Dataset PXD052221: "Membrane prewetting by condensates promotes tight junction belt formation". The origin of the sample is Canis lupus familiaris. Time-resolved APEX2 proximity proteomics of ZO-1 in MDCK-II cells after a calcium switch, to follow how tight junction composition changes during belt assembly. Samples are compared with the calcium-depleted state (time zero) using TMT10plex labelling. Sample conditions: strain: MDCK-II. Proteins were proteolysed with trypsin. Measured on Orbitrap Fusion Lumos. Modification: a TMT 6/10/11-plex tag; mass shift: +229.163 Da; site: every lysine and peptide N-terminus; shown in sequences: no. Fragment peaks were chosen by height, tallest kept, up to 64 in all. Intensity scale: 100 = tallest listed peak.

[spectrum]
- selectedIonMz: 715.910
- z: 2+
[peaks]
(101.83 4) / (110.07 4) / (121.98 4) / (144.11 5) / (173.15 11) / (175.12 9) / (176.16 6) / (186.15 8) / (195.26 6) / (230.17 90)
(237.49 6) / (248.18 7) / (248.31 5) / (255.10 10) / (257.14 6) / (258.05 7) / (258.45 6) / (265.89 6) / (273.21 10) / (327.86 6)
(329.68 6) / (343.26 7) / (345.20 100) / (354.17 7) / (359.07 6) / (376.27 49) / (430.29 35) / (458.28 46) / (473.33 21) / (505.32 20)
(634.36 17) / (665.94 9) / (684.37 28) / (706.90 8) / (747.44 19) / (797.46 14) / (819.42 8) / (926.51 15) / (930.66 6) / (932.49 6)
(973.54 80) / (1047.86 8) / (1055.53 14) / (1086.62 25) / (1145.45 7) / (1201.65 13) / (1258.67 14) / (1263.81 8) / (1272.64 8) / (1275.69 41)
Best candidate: DLPELEEK
Posterior probability: 0.99
Matched intensity: 65%
Taxon: Canis lupus
Precursor neutral mass: 1429.805 Da
Order not fixed by the main ion series: P3-E4
Labelled peaks: 230.17 tag ion | 345.20 b1 | 376.27 y1 | 430.29 a2 | 458.28 b2 | 505.32 y2 | 634.36 y3 | 684.37 b4 | 706.90 precursor-H2O^2 | 747.44 y4 | 797.46 b5 | 926.51 b6 | 973.54 y6 | 1055.53 b7 | 1086.62 y7